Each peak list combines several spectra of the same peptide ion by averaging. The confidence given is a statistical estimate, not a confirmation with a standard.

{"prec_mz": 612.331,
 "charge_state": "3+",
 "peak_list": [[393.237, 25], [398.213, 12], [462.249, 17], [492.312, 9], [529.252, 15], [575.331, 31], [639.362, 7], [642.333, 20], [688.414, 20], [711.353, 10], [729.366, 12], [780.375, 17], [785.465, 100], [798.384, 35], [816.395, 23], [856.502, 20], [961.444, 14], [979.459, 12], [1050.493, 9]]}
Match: IHFMLSSYAPIISVEK
Reliability: 0.99
Calculated monoisotopic mass: 1833.9699 Da
Cleavages seen: 10 of 15
Residues the ladder does not order: I1-F3, S13-K16
Peak identities:
393.237  y7++
398.213  b3
462.249  y4
529.252  b4
575.331  y5
639.362  internal-PIISVE
642.333  b5
688.414  y6
711.353  b6-H2O
729.366  b6
785.465  y7
798.384  b7-H2O
816.395  b7
856.502  y8
961.444  b8-H2O
979.459  b8
1050.493  b9

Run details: This one is from Zea mays. Precursor fragmentation: CID.